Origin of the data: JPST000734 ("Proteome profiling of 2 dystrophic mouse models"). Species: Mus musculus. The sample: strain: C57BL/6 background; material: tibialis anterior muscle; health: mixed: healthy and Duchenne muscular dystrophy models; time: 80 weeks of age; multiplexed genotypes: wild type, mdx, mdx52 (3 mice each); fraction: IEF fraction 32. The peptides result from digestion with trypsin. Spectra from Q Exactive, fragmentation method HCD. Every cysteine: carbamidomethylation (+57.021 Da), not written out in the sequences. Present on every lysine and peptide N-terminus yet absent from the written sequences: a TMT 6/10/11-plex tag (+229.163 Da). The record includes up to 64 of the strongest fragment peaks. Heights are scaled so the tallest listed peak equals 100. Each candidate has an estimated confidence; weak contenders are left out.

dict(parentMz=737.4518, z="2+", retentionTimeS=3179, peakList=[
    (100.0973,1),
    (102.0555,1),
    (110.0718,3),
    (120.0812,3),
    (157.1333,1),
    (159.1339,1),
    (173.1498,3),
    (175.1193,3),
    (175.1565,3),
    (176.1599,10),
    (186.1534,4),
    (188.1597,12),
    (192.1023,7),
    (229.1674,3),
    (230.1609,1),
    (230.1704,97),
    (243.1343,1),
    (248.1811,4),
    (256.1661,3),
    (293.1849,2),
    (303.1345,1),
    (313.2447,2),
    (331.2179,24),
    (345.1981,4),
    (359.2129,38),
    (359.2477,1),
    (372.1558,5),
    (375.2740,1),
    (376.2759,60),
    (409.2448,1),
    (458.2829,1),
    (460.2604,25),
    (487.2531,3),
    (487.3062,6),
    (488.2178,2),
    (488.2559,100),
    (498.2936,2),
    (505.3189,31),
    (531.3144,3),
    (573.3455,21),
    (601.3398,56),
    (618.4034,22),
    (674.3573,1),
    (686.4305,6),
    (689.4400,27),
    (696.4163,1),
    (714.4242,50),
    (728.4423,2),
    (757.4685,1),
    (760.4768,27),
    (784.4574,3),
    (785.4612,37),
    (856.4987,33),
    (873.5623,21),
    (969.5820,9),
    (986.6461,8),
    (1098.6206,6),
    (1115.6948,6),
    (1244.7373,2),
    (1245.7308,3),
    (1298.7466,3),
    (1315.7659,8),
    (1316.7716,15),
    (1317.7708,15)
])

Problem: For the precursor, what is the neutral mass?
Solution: 1472.889 Da; that is (m/z − 1.00728) times 2.

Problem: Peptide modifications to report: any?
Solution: None to report.

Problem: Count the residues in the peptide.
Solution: The peptide is 9 residues long.

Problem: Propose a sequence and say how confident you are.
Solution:
- EEILAALEK (near certain)

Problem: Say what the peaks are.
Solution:
m/z 102.0555: imm E
m/z 230.1704: intact tag
m/z 243.1343: int(EI)
m/z 256.1661: int(LAA)
m/z 331.2179: a1
m/z 359.2129: b1
m/z 359.2477: y1-NH3
m/z 376.2759: y1
m/z 460.2604: a2
m/z 487.3062: y2-H2O
m/z 488.2559: b2
m/z 505.3189: y2
m/z 573.3455: a3
m/z 601.3398: b3
m/z 618.4034: y3
m/z 686.4305: a4
m/z 689.4400: y4
m/z 696.4163: b4-H2O
m/z 714.4242: b4
m/z 728.4423: precursor-H2O++
m/z 757.4685: a5
m/z 760.4768: y5
m/z 785.4612: b5
m/z 856.4987: b6
m/z 873.5623: y6
m/z 969.5820: b7
m/z 986.6461: y7
m/z 1098.6206: b8
m/z 1115.6948: y8

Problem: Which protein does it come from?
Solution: Prosaposin (Psap, Q61207), residues 463 to 471.

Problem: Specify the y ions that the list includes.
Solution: y1, y2, y3, y4, y5, y6, y7 and y8.

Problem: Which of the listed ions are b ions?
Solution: b1, b2, b3, b4, b5, b6, b7 and b8.